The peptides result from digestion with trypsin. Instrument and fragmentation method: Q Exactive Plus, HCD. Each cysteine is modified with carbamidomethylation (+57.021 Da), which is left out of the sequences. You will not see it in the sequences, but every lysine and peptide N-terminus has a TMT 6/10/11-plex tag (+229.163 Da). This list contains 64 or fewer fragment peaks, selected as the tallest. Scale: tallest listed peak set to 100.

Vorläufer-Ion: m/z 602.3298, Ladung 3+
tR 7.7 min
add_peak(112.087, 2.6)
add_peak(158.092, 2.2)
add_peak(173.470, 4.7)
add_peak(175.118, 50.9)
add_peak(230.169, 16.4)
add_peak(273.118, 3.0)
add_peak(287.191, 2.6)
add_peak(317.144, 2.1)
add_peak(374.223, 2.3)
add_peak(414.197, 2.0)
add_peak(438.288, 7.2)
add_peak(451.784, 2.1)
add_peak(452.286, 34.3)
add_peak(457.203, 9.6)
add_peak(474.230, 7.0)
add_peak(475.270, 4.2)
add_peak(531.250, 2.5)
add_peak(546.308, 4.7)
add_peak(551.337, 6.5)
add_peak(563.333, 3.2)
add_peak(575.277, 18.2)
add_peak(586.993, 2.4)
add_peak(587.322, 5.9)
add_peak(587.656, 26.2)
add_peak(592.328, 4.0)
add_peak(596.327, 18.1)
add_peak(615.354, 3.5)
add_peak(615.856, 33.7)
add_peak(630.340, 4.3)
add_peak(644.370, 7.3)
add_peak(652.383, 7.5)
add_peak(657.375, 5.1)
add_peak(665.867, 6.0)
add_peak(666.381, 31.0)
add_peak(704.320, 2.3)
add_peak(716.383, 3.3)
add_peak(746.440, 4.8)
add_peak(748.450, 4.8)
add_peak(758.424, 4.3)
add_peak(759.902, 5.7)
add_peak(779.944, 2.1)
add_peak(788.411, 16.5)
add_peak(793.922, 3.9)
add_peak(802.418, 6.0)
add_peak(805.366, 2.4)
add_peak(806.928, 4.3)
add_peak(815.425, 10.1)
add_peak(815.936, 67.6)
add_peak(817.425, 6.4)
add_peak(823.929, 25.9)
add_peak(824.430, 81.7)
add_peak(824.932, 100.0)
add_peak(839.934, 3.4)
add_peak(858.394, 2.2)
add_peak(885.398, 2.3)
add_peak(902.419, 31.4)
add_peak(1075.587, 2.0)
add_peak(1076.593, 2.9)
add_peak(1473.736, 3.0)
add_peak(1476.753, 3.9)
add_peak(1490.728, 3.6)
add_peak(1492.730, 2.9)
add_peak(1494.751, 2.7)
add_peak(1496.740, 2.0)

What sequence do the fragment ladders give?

The precursor appears at m/z 602.3298 with charge 3+; its neutral mass is 1803.968 Da.

y series, C-terminal residue first, counted from water plus a proton (19.018):
y1 175.118: +156.100 = R
y ion 474.230: +299.112 = a gap of unknown composition
y ion 575.277: +101.047 = T
y ion 704.320: +129.043 = E
y ion 805.366: +101.046 = T
y ion 902.419: +97.053 = P
The last y ion falls 902.56 short of MH+, which corresponds to a gap of unknown composition

b ladder as read from the N-terminus, with a proton (1.007) as the base:
b1 287.191: +286.184 = G with the terminal +229.16
b2 374.223: +87.032 = S
b3 475.270: +101.047 = T
b4 546.308: +71.038 = A

Between the cleavages of b 546.308 and y 902.419, by the precursor mass: 357.26 = K(+229.16)

Putting the steps together: GSTAKPTET(299.112 Da)R. This is not a full sequence.

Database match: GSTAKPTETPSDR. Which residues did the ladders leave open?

PSD weighs 299.112, for the gap of 299.112.
Peptide mass: 1803.973 Da (calculated).

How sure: firm, 99%
Ions assigned:
- y1, 175.118
- y4, 474.230
- y5, 575.277
- y6, 704.320
- y7, 805.366
- y8, 902.419
- y9++, 630.340
- y10++, 665.867
- y11++, 716.383
- y12++, 759.902
- b1, 287.191
- b2, 374.223
- b3, 475.270
- b4, 546.308
- b5++, 452.286
- b7++, 551.337
- b8++, 615.856
- b9++, 666.381
- b11++, 758.424
- b12++, 815.936
- y1-NH3, 158.092
- y2-NH3, 273.118
- y4-NH3, 457.203
- y8-NH3, 885.398
- b9-H2O++, 657.375
- b12-H2O++, 806.928
- p-H2O+++, 596.327
- imm. R-NH3, 112.087
- intact tag, 230.169